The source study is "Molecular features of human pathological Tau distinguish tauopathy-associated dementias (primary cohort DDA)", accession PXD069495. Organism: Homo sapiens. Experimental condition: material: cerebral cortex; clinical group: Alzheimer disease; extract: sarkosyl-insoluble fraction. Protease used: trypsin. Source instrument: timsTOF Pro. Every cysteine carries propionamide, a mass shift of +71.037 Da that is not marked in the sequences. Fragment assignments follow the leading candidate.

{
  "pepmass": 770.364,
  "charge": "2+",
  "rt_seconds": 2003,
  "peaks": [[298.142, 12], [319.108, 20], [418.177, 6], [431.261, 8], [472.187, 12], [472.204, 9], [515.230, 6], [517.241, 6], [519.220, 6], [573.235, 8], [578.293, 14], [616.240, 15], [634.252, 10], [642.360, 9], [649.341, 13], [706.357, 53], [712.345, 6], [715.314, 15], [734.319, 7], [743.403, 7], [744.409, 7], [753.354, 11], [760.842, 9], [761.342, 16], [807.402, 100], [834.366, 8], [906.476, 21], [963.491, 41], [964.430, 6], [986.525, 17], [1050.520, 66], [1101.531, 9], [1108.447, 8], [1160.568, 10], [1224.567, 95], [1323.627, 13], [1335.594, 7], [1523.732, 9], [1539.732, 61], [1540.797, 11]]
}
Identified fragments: b3-H2O = 298.142 | CSG internal = 319.108 | VCSG internal = 418.177 | y4 = 431.261 | b4-H2O = 472.187 | y5 = 578.293 | b6-H2O = 616.240 | b6 = 634.252 | y7-CH4SO = 642.360 | y6 = 649.341 | y7 = 706.357 | b7-H2O = 715.314 | y8-CH4SO = 743.403 | parent-H2O^2 = 761.342 | y8 = 807.402 | b8 = 834.366 | y9 = 906.476 | y10 = 963.491 | y11-CH4SO = 986.525 | y11 = 1050.520 | y12-CH4SO = 1160.568 | y12 = 1224.567 | y13 = 1323.627
Assignment: DTVCSGVTGAM(+15.99)NVAK
Conf.: very strong, 99%
Modifications: oxidation on M11; Formula: C61H106N18O24S2; Theoretical neutral mass: 1538.7069 Da; Explained intensity: 76%; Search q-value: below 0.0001; Protein match: Perilipin-4 (PLIN4, Q96Q06); Precursor neutral mass: 1538.713 Da; Stretches of unproven order: D1-T2, N12-K15